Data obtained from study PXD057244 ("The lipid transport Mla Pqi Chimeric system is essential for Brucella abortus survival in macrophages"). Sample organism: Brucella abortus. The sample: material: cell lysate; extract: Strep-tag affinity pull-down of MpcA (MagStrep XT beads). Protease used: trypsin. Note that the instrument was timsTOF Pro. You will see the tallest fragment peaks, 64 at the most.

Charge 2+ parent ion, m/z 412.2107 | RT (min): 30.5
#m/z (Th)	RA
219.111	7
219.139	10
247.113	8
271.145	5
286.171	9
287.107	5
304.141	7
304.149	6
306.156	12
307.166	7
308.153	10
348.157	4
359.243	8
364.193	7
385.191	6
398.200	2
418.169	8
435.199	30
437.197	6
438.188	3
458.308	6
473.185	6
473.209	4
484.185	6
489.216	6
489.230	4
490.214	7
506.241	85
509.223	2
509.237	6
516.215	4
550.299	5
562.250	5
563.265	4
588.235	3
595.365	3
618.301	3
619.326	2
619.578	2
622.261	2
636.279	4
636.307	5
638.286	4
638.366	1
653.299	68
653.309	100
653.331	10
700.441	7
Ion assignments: 219.111 (int FA); 306.156 (y2); 348.157 (int FAE); 418.169 (y3-NH3); 435.199 (y3); 489.216 (y4-NH3); 506.241 (y4); 636.279 (y5-NH3); 653.309 (y5)
Hits:
  GLFAEMR: secure
Modifications: none | Elemental formula: C36H58N10O10S | Precursor error: +1.3 ppm | Bond coverage: 4 of 6 | Protein's organism: Brucella abortus | Residues whose order the peaks leave open: G1-L2, M6-R7